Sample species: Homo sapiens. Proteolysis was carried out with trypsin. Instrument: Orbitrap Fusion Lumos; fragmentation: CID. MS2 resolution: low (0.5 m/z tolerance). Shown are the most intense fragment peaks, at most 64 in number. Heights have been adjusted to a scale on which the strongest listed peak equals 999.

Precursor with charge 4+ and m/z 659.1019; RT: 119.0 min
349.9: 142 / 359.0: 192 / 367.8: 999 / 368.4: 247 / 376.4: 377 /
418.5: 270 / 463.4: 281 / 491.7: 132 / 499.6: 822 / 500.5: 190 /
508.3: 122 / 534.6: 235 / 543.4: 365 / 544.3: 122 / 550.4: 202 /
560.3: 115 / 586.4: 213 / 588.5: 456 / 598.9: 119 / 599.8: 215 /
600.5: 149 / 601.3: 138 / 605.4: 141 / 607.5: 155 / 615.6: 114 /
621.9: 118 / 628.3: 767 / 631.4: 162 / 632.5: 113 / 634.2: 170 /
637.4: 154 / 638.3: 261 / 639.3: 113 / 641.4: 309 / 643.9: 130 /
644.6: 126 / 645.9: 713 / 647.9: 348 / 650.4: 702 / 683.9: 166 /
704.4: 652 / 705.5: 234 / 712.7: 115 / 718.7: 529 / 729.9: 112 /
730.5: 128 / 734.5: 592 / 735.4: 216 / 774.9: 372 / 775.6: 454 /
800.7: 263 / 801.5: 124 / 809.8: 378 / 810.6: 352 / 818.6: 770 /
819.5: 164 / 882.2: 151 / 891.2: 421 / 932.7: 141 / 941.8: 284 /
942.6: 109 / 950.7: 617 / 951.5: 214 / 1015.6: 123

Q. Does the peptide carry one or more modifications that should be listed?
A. Yes; a TMT 6/10/11-plex tag on the N-terminus, carbamidomethylation on C8 and a TMT 6/10/11-plex tag on K19.

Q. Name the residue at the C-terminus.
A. K (lysine).

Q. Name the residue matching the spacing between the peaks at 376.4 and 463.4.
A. Taking the difference yields 87.0, in agreement with serine (S), residue mass 87.0.

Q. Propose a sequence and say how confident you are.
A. [TMT6plex]-FIDVPTLC[Carbamidomethyl]EMLSYTPSSSK[TMT6plex] (99%)

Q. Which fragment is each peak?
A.
- 367.8: y5^2
- 376.4: y1
- 418.5: y6^2
- 463.4: y2
- 543.4: y8^2
- 550.4: y3
- 599.8: y9^2
- 605.4: b3
- 637.4: y4
- 704.4: b4
- 705.5: b4 M+1
- 718.7: b10^2
- 729.9: y11^2
- 734.5: y5
- 735.4: y5 M+1
- 774.9: b11^2
- 809.8: y12^2 or b12-18^2
- 818.6: b12^2
- 891.2: b13-18^2
- 950.7: b14^2
- 1015.6: b7

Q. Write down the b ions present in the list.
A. b3, b4, b7, b10, b11, b12 and b14.

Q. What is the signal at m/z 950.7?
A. The ion b14^2 gives the peak at m/z 950.7; it corresponds to the first 14 residues (FIDVPTLCEMLSYT), charge 2+.

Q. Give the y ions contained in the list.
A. y1, y2, y3, y4, y5, y6, y8, y9 and y11.

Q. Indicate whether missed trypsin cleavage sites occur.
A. It has none.